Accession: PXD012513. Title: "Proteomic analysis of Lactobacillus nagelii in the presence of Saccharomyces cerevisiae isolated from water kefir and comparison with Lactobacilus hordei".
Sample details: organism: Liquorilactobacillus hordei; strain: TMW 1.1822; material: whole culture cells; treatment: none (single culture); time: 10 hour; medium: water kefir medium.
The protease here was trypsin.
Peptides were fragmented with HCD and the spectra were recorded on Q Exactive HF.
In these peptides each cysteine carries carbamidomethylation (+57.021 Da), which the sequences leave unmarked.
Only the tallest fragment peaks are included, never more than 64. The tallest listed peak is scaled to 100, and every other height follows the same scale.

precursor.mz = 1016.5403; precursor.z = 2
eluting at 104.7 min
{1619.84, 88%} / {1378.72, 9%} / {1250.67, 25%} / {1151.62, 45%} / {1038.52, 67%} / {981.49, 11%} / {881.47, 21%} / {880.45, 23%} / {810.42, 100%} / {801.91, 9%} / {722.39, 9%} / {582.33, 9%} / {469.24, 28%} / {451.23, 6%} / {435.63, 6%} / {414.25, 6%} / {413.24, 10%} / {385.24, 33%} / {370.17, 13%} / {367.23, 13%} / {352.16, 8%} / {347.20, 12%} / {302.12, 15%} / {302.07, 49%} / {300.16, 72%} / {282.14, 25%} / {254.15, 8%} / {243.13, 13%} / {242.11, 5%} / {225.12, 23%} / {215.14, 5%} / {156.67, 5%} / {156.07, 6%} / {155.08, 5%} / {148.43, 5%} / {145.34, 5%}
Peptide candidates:
1. EIGLPGSQVLGTGTFLDTAR	confident
Modifications: none
Chemical formula: C89H146N24O30
Calculated mass: 2031.0637 Da
Mass error: +1.2 ppm
Explained intensity: 83%
Peak labels: 810.42 = y16(2+); 1619.84 = y16; 300.16 = b3; 1038.52 = y10; 1151.62 = y11; 385.24 = a4; 469.24 = internal PGSQV; 1250.67 = y12; 282.14 = b3-H2O; 225.12 = b2-H2O; 880.45 = y8; 881.47 = b9; 243.13 = b2; 370.17 = internal PGSQ; 347.20 = y3; 981.49 = y9; 413.24 = b4; 582.33 = internal PGSQVL; 801.91 = y16-NH3(2+); 722.39 = y6; 1378.72 = y13; 155.08 = internal PG; 215.14 = a2; 242.11 = internal PGS